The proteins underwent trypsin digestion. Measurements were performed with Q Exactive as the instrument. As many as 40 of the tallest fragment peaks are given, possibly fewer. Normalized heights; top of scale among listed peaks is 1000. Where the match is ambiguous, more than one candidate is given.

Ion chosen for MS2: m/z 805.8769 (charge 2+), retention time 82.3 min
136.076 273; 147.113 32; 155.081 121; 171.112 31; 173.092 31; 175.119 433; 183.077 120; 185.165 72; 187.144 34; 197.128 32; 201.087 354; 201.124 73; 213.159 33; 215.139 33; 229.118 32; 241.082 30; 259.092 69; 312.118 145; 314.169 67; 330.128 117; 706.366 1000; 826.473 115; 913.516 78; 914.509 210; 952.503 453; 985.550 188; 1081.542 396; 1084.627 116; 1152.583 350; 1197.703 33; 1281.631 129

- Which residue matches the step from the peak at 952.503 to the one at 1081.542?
  Measured gap 129.039 versus residue mass 129.043: a match to glutamate (E).

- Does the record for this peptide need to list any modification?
  Nope.

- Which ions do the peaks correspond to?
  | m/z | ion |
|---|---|
| 173.092 | a2 |
| 175.119 | y1 |
| 183.077 | b2-H2O |
| 197.128 | internal-VP |
| 201.087 | b2 |
| 241.082 | internal-EE-H2O |
| 259.092 | internal-EE |
| 312.118 | b3-H2O |
| 330.128 | b3 |
| 706.366 | y5 |
| 952.503 | y7 |
| 1081.542 | y8 |
| 1152.583 | y9 |
| 1281.631 | y10 |

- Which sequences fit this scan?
  #1 EAEEAEFVPTWFR - 0.99

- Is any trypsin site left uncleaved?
  Zero missed sites.

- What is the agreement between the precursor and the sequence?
  That is an error of -1.3 ppm, since the calculated m/z is 805.8779.

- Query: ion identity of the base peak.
  Ion: y5. m/z: 706.366. Corresponds to the last 5 residues (PTWFR), charge 1+.